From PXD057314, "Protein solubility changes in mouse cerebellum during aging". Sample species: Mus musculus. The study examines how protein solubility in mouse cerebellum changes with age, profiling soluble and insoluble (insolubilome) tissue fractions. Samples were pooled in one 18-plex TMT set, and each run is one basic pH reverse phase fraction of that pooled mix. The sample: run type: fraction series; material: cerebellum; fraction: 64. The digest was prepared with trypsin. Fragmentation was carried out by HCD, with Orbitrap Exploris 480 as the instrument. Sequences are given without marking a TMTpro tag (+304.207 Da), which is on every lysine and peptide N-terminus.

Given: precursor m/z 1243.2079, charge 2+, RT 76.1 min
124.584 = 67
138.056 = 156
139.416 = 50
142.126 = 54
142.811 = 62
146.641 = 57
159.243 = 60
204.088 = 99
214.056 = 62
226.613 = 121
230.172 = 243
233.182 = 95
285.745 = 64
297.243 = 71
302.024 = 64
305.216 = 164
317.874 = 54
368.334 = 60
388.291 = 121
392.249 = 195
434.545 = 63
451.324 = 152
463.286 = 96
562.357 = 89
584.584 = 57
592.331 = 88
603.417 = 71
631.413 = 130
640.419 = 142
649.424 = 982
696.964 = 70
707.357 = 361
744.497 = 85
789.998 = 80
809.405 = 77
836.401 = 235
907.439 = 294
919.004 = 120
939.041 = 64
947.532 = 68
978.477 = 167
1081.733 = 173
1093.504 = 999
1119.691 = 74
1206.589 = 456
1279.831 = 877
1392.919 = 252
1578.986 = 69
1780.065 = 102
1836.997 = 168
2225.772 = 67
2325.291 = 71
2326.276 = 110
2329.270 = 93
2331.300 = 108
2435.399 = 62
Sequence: SAEDEAADLPTKPTK (0.99)
Theoretical neutral mass: 2484.3893 Da
Error: +4.8 ppm
Matched intensity: 69%
Backbone bonds with an ion: 12 of 14
Neutral mass: 2484.401 Da
Peak identities:
m/z 1093.504: b8
m/z 649.424: y3
m/z 1279.831: y6
m/z 1206.589: b9
m/z 707.357: b4
m/z 907.439: b6
m/z 1392.919: y7
m/z 836.401: b5
m/z 392.249: b1
m/z 1081.733: y4
m/z 1836.997: b12
m/z 978.477: b7
m/z 305.216: whole tag
m/z 451.324: y1
m/z 631.413: y3-H2O
m/z 919.004: b12^2
m/z 463.286: b2
m/z 592.331: b3
m/z 744.497: internal-LPTK
m/z 789.998: y9^2
m/z 696.964: y7^2
m/z 1578.986: y9
m/z 939.041: y12-NH3^2